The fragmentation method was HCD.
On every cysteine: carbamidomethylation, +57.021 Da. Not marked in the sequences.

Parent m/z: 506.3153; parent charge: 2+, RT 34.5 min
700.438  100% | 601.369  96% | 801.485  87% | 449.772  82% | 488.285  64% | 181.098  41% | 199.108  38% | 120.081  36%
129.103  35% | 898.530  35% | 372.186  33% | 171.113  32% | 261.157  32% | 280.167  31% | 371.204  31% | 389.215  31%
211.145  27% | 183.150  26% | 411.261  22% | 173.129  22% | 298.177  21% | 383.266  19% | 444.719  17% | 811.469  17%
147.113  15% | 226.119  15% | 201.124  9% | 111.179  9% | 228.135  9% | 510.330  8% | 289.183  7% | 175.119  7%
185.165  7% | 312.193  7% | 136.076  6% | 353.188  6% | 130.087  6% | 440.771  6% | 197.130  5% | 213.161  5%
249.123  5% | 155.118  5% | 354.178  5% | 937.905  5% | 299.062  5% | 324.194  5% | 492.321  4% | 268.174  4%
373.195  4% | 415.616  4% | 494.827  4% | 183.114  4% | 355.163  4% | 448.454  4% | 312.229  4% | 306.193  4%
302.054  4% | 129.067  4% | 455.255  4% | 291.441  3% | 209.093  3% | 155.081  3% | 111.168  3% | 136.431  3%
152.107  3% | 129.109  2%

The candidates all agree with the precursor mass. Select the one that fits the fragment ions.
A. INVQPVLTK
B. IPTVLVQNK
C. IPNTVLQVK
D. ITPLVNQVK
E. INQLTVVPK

The answer is B. Matching b and y ions: 5 for A, 12 for B, 5 for C, 6 for D and 4 for E.

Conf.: 0.99
Ions assigned: 129.103 (y1-H2O), 130.087 (y1-NH3), 147.113 (y1), 171.113 (PT-CO internal), 173.129 (TV-CO internal), 181.098 (PT-H2O internal), 183.114 (TV-H2O internal), 183.150 (a2), 185.165 (VL-CO internal), 199.108 (PT internal), 201.124 (TV internal), 211.145 (b2), 213.161 (VL internal), 228.135 (VQ internal), 261.157 (y2), 280.167 (PTV-H2O internal), 298.177 (PTV internal), 312.193 (b3), 312.229 (VLV internal), 371.204 (y3-H2O), 372.186 (y3-NH3), 383.266 (a4), 389.215 (y3), 411.261 (b4), 440.771 (y8-H2O^2), 449.772 (y8^2), 488.285 (y4), 510.330 (PTVLV internal), 601.369 (y5), 700.438 (y6), 801.485 (y7), 898.530 (y8)